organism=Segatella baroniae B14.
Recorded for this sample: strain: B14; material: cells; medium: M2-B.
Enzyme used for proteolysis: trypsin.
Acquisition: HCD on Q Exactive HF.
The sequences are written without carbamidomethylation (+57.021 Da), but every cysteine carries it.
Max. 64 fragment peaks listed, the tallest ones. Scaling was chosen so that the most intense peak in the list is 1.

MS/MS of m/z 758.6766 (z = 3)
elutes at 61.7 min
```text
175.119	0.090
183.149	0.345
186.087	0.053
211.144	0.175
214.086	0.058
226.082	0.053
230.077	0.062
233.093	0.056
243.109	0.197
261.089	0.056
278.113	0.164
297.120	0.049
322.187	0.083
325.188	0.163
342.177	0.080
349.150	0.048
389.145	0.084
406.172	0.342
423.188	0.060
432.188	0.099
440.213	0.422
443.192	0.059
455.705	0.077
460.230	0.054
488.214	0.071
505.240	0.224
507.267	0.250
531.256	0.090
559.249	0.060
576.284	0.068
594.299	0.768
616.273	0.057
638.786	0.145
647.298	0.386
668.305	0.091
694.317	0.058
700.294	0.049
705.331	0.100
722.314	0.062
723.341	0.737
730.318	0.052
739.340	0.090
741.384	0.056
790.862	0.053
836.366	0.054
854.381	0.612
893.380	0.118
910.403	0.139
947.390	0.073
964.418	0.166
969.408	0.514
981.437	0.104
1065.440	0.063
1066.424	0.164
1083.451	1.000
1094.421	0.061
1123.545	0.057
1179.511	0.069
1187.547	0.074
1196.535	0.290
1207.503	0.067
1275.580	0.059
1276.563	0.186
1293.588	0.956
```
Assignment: YNQVYANGAPLNDMESGQFR
Confidence: very high, 99%
Formula: C98H144N28O33S
Theoretical neutral mass: 2273.0171 Da
Mass error: -4.0 ppm
Intensity explained: 88%
From protein: Uncharacterized protein (PBR_1849, D8DUU6)
Location: 88-107
Protein's organism: Segatella baroniae
Order not fixed by the main ion series: Y1-N2, N7-G8, G17-Q18
Annotation: 175.119 (y1 +R), 322.187 (y2 +F), 507.267 (y4 +GQ), 594.299 (y5 +S), 723.341 (y6 +E), 854.381 (y7 +M), 969.408 (y8 +D), 1083.451 (y9 +N), 1196.535 (y10 +L), 1293.588 (y11 +P), 647.298 (y11²⁺), 278.113 (b2 +YN), 406.172 (b3 +Q), 505.240 (b4 +V), 668.305 (b5 +Y), 739.340 (b6 +A), 910.403 (b8 +NG), 981.437 (b9 +A), 576.284 (y5-H2O), 705.331 (y6-H2O), 1065.440 (y9-H2O), 1066.424 (y9-NH3), 1179.511 (y10-NH3), 1275.580 (y11-H2O), 1276.563 (y11-NH3), 638.786 (y11-NH3²⁺), 261.089 (b2-NH3), 389.145 (b3-NH3), 488.214 (b4-NH3), 722.314 (b6-NH3), 893.380 (b8-NH3), 964.418 (b9-NH3), 183.149 (int PL-CO), 186.087 (int AN), 211.144 (int PL), 230.077 (int ND), 243.109 (int NQ), 325.188 (int PLN), 342.177 (int NQV), 349.150 (int YAN), 440.213 (int PLND), 700.294 (int PLNDME)